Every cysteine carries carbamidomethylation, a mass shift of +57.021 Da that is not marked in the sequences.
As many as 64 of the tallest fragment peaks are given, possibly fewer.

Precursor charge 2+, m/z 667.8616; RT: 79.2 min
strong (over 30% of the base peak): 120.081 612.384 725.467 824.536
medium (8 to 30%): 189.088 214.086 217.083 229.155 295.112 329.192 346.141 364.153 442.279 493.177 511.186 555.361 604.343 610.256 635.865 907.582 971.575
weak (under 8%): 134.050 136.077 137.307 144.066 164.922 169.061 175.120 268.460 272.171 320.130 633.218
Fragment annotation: 725.467: y7 | 612.384: y6 | 824.536: y8 | 120.081: Imm-F | 346.141: b3-H2O | 329.192: y3 | 971.575: y9 | 511.186: b4 | 295.112: int(FM[+15.9949]) | 635.865: parent-CH4SO 2+ | 493.177: b4-H2O | 442.279: y4 | 364.153: b3 | 555.361: y5 | 610.256: b5 | 217.083: b2 | 189.088: a2 | 175.120: y1 | 272.171: y2
Top hit: DTFM[+15.9949]VLGLLGPR - almost certain, 99%
Mods: oxidation on M4; Chemical formula: C60H99N15O17S; Theoretical neutral mass: 1333.7064 Da; Backbone bonds with an ion: 10 of 11; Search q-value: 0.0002; Source protein: DNA, SC102 (AO090102000546, Q2UA47); Taxon: Aspergillus oryzae; Order not fixed by the main ion series: D1-T2

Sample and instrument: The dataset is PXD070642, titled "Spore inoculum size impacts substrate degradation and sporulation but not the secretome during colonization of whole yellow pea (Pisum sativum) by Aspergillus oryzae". The study's record names Lathyrus oleraceus and Aspergillus oryzae RIB40. The sample: material: aqueous extract of colonized pea; time: 7 days; medium: whole yellow pea (solid-state fermentation). Protease for the digest: trypsin. MS/MS acquired on Orbitrap Exploris 480.